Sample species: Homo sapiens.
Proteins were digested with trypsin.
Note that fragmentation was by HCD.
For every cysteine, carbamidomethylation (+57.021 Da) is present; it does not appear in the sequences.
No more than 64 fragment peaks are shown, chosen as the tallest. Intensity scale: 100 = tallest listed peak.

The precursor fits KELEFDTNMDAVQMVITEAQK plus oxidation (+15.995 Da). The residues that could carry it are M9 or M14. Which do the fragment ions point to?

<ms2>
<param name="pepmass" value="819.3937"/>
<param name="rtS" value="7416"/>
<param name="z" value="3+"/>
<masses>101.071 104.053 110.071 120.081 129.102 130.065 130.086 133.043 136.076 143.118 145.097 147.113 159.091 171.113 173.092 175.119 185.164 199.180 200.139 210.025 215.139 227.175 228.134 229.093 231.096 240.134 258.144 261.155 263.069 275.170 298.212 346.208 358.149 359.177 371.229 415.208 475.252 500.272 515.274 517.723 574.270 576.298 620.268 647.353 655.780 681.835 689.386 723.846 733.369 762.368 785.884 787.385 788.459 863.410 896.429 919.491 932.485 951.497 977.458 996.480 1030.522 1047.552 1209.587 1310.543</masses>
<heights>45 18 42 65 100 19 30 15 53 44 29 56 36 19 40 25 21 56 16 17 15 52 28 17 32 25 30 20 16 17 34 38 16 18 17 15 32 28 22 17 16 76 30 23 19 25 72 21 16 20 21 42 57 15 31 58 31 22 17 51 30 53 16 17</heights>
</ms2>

With the modification at M9, the peptide reads KELEFDTNM[+15.9949]DAVQMVITEAQK. The ion evidence from b10²⁺ at 620.268, y8 at 919.491 and y9 at 1047.552 matches a modified M9 and not a modification on M14.

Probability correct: 99%
Fragment annotation:
m/z 101.071: immonium Q
m/z 104.053: immonium M
m/z 120.081: immonium F
m/z 129.102: y1-H2O
m/z 130.086: y1-NH3
m/z 143.118: AV-CO internal
m/z 147.113: y1
m/z 171.113: AV internal
m/z 200.139: VQ-CO internal
m/z 215.139: IT internal
m/z 228.134: VQ internal
m/z 231.096: TE internal
m/z 240.134: b2-H2O
m/z 258.144: b2
m/z 263.069: M[+15.9949]D internal
m/z 275.170: y2
m/z 346.208: y3
m/z 359.177: VQM internal
m/z 371.229: b3
m/z 475.252: y4
m/z 500.272: b4
m/z 515.274: y9-H2O²⁺
m/z 576.298: y5
m/z 620.268: b10²⁺
m/z 655.780: b11²⁺
m/z 689.386: y6
m/z 762.368: b6
m/z 788.459: y7
m/z 863.410: b7
m/z 896.429: y16-H2O²⁺
m/z 919.491: y8
m/z 977.458: b8
m/z 1030.522: y9-NH3
m/z 1047.552: y9
m/z 1310.543: b11